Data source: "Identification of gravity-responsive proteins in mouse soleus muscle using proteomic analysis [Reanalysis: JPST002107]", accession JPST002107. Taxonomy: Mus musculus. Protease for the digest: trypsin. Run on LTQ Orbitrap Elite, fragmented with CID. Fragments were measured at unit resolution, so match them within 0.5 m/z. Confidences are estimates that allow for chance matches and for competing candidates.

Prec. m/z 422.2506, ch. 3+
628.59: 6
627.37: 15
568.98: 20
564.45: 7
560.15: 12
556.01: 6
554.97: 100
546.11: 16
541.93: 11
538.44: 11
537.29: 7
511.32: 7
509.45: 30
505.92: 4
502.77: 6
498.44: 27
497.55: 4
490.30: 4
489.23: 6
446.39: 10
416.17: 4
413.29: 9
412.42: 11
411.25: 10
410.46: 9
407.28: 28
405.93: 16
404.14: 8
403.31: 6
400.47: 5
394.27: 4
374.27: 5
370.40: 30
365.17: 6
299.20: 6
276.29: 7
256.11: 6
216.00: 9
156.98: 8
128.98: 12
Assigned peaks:
374.27,y3 +INK
511.32,y4 +H
256.11,y4²⁺
370.40,y6²⁺ +VE
405.93,y7²⁺ +A
498.44,y8²⁺ +K(cam)
554.97,y9²⁺ +L
156.98,b2 +GV
446.39,b8²⁺
502.77,b9²⁺ +I
560.15,b10²⁺ +N
128.98,a2 or y1-H2O
Top candidate: GVLK(cam)AVEHINK - 0.85
Elemental formula: C56H97N17O16 | Calculated monoisotopic mass: 1263.7299 Da | Precursor error: +0.0 ppm | Backbone bonds with an ion: 8 of 10 | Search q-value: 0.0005 | Taxon: Mus musculus | Residues whose order the peaks leave open: G1-V2, V6-E7